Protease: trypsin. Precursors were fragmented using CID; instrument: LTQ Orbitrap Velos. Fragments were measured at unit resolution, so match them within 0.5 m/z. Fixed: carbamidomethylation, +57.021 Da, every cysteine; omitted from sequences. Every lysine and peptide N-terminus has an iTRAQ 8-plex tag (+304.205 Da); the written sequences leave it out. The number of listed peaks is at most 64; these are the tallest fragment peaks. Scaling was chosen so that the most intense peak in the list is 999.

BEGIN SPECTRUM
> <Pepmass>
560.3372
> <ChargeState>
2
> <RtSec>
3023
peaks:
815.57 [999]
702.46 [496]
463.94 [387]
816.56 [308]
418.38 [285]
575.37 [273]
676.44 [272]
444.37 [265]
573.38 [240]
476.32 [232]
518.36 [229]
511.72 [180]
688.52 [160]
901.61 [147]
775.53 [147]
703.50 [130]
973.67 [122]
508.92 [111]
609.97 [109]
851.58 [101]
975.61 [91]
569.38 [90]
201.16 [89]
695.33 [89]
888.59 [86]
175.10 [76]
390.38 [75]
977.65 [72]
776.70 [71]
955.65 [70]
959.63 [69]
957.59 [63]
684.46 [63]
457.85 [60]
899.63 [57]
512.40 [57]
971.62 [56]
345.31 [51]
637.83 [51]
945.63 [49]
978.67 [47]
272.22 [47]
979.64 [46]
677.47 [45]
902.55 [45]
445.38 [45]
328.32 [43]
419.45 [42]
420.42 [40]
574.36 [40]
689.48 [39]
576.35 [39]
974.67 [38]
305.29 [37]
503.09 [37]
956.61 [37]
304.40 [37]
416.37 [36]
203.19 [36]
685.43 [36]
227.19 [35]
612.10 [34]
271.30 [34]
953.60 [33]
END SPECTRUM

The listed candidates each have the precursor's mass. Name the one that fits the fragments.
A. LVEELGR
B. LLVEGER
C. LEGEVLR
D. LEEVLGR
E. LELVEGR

Choice D (LEEVLGR). Ion matches (b and y): 7 for A, 6 for B, 5 for C, 10 for D and 6 for E.

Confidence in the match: 0.99
Peaks accounted for: y(6) (702.46) | b(1) (418.38) | b(3) (676.44) | y(4) (444.37) | y(5) (573.38) | b(4) (775.53) | y(6) 13C (703.50) | b(5) (888.59) | y(1) (175.10) | a(1) (390.38) | b(4) 13C (776.70) | y(6)-H2O (684.46) | y(3) (345.31) | b(6) (945.63) | b(3) 13C (677.47) | y(4) 13C (445.38) | y(3)-NH3 (328.32) | b(1) 13C (419.45) | y(5) 13C (574.36)